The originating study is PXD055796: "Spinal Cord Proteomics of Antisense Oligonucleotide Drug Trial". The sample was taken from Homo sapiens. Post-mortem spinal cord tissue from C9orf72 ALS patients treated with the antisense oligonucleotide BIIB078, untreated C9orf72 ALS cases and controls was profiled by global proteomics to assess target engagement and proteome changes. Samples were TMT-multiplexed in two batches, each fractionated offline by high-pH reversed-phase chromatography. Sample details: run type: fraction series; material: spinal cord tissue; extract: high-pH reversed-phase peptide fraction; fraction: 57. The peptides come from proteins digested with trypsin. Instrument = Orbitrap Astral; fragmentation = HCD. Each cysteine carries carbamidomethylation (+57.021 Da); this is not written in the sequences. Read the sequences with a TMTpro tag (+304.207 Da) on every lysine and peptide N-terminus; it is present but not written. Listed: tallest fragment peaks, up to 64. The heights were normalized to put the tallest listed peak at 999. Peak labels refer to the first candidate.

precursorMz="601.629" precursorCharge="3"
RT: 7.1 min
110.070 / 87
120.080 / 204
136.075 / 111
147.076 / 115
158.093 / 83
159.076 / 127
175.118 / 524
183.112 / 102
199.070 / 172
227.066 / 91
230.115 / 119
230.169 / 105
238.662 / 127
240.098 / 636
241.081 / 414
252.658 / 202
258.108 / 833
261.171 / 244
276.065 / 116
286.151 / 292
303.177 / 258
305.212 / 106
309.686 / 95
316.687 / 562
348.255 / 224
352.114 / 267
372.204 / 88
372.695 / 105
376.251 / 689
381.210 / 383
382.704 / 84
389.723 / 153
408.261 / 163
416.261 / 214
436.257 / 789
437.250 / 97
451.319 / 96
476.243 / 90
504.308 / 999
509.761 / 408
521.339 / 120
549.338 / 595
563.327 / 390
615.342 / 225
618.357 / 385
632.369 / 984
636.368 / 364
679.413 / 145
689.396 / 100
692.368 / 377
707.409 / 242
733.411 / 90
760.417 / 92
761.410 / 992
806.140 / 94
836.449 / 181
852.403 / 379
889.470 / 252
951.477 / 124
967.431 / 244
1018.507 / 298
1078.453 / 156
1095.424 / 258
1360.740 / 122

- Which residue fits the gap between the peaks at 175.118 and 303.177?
  Spacing 128.059 -> glutamine (Q), residue mass 128.059.

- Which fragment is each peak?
  175.118 [y1], 303.177 [y2], 416.261 [y3], 563.327 [y4], 692.368 [y5], 852.403 [y6], 967.431 [y7], 436.257 [b1], 549.338 [b2], 636.368 [b3], 707.409 [b4], 836.449 [b5], 951.477 [b6], 158.093 [y1-NH3], 286.151 [y2-NH3], 1078.453 [y8-H2O], 618.357 [b3-H2O], 689.396 [b4-H2O], 408.261 [a1], 521.339 [a2], 679.413 [a4], 120.080 [immonium F], 305.212 [whole tag]

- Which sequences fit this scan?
    MISAEDCEFIQR, confident, 99%

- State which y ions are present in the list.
  y1, y2, y3, y4, y5, y6 and y7.

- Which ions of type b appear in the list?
  b1, b2, b3, b4, b5 and b6.